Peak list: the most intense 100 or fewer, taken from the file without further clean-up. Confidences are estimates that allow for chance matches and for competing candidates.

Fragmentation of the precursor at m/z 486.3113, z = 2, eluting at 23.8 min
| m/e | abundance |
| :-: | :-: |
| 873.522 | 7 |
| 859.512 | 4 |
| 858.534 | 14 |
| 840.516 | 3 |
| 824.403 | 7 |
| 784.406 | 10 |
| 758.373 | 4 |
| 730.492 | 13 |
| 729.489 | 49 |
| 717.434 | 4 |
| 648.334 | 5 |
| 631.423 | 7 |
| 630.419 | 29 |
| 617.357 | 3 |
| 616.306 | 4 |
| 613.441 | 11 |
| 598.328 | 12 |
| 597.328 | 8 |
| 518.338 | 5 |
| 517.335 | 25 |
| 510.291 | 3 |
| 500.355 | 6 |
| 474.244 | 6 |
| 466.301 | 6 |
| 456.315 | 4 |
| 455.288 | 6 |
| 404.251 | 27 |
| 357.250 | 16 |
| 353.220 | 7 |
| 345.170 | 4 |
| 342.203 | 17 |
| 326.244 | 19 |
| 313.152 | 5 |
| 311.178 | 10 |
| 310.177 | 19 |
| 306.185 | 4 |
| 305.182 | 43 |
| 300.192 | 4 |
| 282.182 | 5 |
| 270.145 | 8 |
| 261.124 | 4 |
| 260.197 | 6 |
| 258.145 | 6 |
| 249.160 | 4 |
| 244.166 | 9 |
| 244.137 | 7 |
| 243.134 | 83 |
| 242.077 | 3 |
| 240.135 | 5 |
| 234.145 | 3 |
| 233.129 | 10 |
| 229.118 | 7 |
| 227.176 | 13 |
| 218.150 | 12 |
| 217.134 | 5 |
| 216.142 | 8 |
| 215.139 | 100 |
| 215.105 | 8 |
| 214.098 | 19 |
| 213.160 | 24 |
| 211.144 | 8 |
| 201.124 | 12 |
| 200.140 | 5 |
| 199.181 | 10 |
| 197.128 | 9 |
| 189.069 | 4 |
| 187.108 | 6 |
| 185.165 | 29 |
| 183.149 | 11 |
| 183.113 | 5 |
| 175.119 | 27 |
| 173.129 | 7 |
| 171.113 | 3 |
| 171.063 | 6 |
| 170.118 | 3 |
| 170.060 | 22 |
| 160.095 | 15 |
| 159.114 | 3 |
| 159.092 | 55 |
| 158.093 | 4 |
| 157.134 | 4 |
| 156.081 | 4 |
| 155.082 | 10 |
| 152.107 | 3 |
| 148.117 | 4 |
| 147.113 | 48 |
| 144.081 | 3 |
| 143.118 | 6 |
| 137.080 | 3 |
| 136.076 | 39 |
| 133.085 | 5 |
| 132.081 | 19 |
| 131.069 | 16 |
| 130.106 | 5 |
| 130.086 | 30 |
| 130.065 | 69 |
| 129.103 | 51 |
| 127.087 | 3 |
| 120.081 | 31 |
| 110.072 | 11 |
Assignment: LEVLLVSAK
ID confidence: 99%
Modified residues: none
Chemical formula: C45H82N10O13
Calculated monoisotopic mass: 970.6063 Da
Mass error: +1.8 ppm
Matched intensity: 46%
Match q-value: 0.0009
Observed mass: 970.608 Da
Explained peaks: a2 215.139; b2 243.134; y1-H2O 129.103; y7 729.489; y1 147.113; y3 305.182; y1-NH3 130.086; y6 630.419; y4 404.251; y5 517.335; int. VLL 326.244; b3 342.203; y8 858.534; y7 13C 730.492; y2-NH3 201.124; y2 218.150; a2 13C 216.142; b2 13C 244.137; y6 13C 631.423; b4 455.288; int. VSA 258.145; int. LVS-H2O 282.182; int. VSA-H2O 240.135; y5 13C 518.338; y2-H2O 200.140; y1-H2O 13C 130.106; y3 13C 306.185; int. LVS 300.192; y1 13C 148.117; y8-H2O 840.516

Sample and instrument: Digestion was done with trypsin. Acquired on Q Exactive.